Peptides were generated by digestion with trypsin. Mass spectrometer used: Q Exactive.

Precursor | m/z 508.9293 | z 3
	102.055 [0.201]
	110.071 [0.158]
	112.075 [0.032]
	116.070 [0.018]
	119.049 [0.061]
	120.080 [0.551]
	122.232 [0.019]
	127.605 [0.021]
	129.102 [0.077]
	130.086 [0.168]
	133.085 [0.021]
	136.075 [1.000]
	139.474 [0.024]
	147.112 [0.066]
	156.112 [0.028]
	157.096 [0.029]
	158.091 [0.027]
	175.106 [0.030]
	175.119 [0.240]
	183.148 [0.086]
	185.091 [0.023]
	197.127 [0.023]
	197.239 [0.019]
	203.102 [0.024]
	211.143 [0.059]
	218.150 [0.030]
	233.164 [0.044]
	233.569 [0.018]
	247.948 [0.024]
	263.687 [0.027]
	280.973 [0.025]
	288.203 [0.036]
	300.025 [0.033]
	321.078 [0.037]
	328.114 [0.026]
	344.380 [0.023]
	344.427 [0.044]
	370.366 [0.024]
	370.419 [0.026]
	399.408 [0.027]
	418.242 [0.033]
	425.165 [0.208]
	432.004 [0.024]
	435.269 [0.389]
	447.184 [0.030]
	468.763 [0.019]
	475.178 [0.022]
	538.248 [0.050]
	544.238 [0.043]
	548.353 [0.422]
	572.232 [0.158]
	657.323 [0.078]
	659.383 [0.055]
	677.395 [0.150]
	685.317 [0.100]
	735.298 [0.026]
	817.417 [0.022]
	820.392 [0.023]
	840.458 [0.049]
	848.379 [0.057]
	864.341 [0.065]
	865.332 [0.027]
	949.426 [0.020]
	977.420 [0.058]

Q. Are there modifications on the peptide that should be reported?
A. No, none to report.

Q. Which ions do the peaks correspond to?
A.
175.12,y1
288.20,y2
435.27,y3
548.35,y4
677.40,y5
840.46,y6
211.14,b2
538.25,b5
685.32,b6
848.38,b7
977.42,b8
158.09,y1-NH3
418.24,y3-NH3
659.38,y5-H2O
183.15,a2
657.32,a6
949.43,a8
328.11,internal-PDD
425.17,internal-PPDD
475.18,internal-PDDF
572.23,internal-PPDDF
735.30,internal-PPDDFY
102.06,Imm-E
120.08,Imm-F
136.08,Imm-Y

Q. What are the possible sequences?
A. IPPDDFYELFLR
Probability correct: 99%

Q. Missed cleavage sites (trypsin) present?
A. No missed sites.